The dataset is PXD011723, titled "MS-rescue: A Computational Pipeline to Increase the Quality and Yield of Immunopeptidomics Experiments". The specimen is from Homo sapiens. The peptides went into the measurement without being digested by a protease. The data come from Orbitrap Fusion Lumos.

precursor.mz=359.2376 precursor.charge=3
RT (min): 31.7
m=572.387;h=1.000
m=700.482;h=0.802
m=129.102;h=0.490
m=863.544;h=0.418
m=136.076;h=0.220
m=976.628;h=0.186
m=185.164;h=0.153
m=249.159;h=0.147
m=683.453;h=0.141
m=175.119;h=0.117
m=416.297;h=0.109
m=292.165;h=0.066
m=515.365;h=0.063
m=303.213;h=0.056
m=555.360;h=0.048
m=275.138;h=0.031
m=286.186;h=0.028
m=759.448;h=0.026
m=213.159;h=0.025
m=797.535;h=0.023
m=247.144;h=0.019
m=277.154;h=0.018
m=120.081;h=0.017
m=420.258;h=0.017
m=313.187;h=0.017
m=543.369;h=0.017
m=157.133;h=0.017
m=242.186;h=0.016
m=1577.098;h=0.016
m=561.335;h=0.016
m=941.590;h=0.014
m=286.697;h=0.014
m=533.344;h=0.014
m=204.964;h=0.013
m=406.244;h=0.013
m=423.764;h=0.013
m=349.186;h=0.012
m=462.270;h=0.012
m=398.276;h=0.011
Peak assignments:
ion	m/z
y1	175.119
y2	303.213
y3	416.297
y4	515.365
y5	572.387
y5²⁺	286.697
y6	700.482
y7	863.544
y8	976.628
b2	213.159
b5	561.335
y2-NH3	286.186
y5-NH3	555.360
y6-NH3	683.453
y7-NH3²⁺	423.764
a2	185.164
a5	533.344
LK internal	242.186
LY-CO internal	249.159
LY internal	277.154
YK internal	292.165
YKG internal	349.186
KGVL internal	398.276
LYKG internal	462.270
imm Y	136.076
Likeliest peptide: VLYKGVLKR, probability 0.99
Chemical formula: C51H90N14O11 | Mass error: -0.4 ppm | Explained intensity: 84% | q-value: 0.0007 | Protein match: Nucleolus and neural progenitor protein (NEPRO, Q6NW34) | Taxon: Homo sapiens | Precursor neutral mass: 1074.691 Da